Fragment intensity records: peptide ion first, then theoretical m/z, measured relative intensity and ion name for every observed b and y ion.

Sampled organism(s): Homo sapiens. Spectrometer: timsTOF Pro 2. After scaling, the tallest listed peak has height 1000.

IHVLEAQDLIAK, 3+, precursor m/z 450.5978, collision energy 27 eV
(251.150 : 533) b2
(331.234 : 648) y3
(350.219 : 749) b3
(396.224 : 935) b7^2
(444.318 : 664) y4
(463.303 : 398) b4
(559.345 : 1000) y5
(592.345 : 328) b5
(663.382 : 432) b6
(687.404 : 1000) y6
(758.441 : 541) y7
(906.468 : 432) b8

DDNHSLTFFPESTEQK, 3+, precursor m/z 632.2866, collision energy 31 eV
(275.171 : 450) y2
(392.167 : 603) b7^2
(409.698 : 645) y7^2
(465.701 : 695) b8^2
(482.163 : 462) b4
(483.232 : 500) y8^2
(505.262 : 748) y4
(569.195 : 389) b5
(592.294 : 553) y5
(682.279 : 561) b6
(721.336 : 595) y6
(783.327 : 328) b7
(818.389 : 1000) y7
(930.395 : 443) b8
(965.457 : 385) y8
(1077.464 : 279) b9

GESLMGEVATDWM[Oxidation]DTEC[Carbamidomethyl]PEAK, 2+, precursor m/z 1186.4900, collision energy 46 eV
(347.193 : 1000) y3
(387.187 : 708) b4
(444.245 : 944) y4
(518.228 : 770) b5
(604.276 : 565) y5
(704.292 : 453) b7
(874.398 : 714) b9
(949.393 : 230) y8
(1090.472 : 360) b11
(1498.583 : 292) y12
(1569.620 : 360) y13

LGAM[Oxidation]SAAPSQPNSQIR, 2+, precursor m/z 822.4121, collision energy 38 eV
(242.150 : 302) b3
(288.203 : 401) y2
(389.185 : 318) b4
(416.262 : 272) y3
(503.294 : 293) y4
(547.254 : 231) b6
(617.337 : 254) y5
(618.292 : 1000) b7
(714.389 : 522) y6
(715.344 : 237) b8
(802.376 : 299) b9
(842.448 : 173) y7
(930.435 : 256) b10
(1026.533 : 318) y9
(1097.570 : 185) y10
(1168.607 : 270) y11
(1255.639 : 171) y12
(1356.621 : 164) b14

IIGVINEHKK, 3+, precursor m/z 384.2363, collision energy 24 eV
(227.175 : 221) b2
(384.722 : 227) y6^2
(412.267 : 405) y3
(434.256 : 95) y7^2
(462.767 : 1000) y8^2
(519.309 : 494) y9^2
(541.309 : 279) y4
(655.352 : 724) y5
(768.436 : 589) y6
(924.526 : 348) y8

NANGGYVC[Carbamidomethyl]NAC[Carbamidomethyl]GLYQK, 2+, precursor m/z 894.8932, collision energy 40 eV
(275.171 : 347) y2
(300.130 : 534) b3
(551.319 : 247) y4
(577.237 : 462) b6
(608.340 : 1000) y5
(676.305 : 344) b7
(768.371 : 375) y6
(953.451 : 294) y8
(1021.416 : 247) b10
(1113.482 : 406) y9
(1181.446 : 381) b11
(1212.550 : 209) y10

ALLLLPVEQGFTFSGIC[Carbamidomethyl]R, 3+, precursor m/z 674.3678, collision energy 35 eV
(298.213 : 272) b3
(411.297 : 359) b4
(494.239 : 258) y8^2
(505.255 : 459) y4
(524.381 : 347) b5
(592.287 : 1000) y5
(651.301 : 428) y11^2
(739.356 : 611) y6
(749.361 : 403) y13^2
(840.403 : 157) y7
(987.472 : 289) y8
(1044.493 : 92) y9
(1172.552 : 300) y10
(1301.594 : 132) y11

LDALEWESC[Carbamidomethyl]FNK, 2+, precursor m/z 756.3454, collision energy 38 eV
(300.155 : 866) b3
(408.224 : 799) y3
(413.239 : 641) b4
(542.282 : 684) b5
(568.255 : 239) y4
(655.287 : 1000) y5
(784.329 : 531) y6
(970.409 : 971) y7
(1099.451 : 244) y8
(1212.535 : 254) y9
(1283.573 : 402) y10

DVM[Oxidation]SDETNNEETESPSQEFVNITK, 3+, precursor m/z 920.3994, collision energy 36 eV
(248.160 : 252) y2
(361.245 : 214) y3
(362.138 : 226) b3
(449.170 : 161) b4
(475.287 : 361) y4
(533.282 : 356) y9^2
(564.197 : 96) b5
(574.356 : 188) y5
(581.809 : 1000) y10^2
(625.325 : 86) y11^2
(689.846 : 161) y12^2
(693.240 : 46) b6
(721.424 : 302) y6
(740.370 : 265) y13^2
(794.287 : 259) b7
(804.891 : 208) y14^2
(850.467 : 63) y7
(869.413 : 186) y15^2
(908.330 : 155) b8
(926.434 : 158) y16^2
(978.525 : 222) y8
(1065.557 : 129) y9
(1151.416 : 115) b10
(1162.610 : 150) y10
(1249.642 : 302) y11
(1381.506 : 114) b12
(1597.581 : 79) b14

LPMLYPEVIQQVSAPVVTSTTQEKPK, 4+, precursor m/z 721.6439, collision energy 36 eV
(244.166 : 438) y2
(342.185 : 695) b3
(372.261 : 890) y3
(455.269 : 567) b4
(501.303 : 747) y4
(559.806 : 967) y10^2
(609.340 : 1000) y11^2
(618.332 : 967) b5
(629.362 : 890) y5
(657.867 : 805) y12^2
(730.409 : 352) y6
(736.901 : 800) y14^2
(831.457 : 491) y7
(844.427 : 524) b7
(850.465 : 400) y16^2
(914.494 : 691) y17^2
(918.489 : 595) y8
(943.496 : 843) b8
(1019.537 : 386) y9
(1056.580 : 428) b9
(1271.692 : 257) y23^2
(1314.726 : 176) y12
(1571.864 : 329) y15